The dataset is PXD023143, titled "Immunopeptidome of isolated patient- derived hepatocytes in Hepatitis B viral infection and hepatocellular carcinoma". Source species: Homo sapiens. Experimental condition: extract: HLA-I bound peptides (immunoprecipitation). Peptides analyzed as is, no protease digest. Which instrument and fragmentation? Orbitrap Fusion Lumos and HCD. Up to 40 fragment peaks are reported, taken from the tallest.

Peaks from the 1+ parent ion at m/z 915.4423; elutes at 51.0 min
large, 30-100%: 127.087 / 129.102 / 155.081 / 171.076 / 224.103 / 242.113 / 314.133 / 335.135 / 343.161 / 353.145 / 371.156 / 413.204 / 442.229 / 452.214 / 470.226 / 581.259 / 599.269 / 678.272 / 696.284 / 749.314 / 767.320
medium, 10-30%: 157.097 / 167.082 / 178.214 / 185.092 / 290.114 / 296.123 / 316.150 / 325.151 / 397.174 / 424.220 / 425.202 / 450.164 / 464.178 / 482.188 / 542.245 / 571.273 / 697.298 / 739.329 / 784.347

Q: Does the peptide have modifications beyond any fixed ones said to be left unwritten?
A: No, there is none to report.

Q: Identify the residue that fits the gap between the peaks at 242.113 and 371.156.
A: Gap 129.043: glutamate (E), residue mass 129.043.

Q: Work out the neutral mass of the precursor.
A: 914.435 Da, from (m/z − 1.00728) × 1.

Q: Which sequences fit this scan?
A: GPSEVENAL (99%)

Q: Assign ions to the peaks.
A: 353.15 b4-H2O+, 371.16 b4+, 442.23 a5+, 599.27 b6+, 767.32 b8-NH3+, 452.21 b5-H2O+, 127.09 a2+, 155.08 b2+, 242.11 b3+, 343.16 a4+, 470.23 b5+, 314.13 internal PSE, 696.28 b7-NH3+, 413.20 internal PSEV, 581.26 b6-H2O+, 542.25 internal PSEVE, 784.35 b8+, 296.12 internal PSE-H2O, 167.08 internal PS-H2O, 185.09 internal PS, 571.27 a6+, 157.10 internal PS-CO, 316.15 internal SEV

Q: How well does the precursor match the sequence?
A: We calculate m/z 915.4418, so the error is +0.5 ppm.

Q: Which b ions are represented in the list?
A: b2, b3, b4, b5, b6 and b8.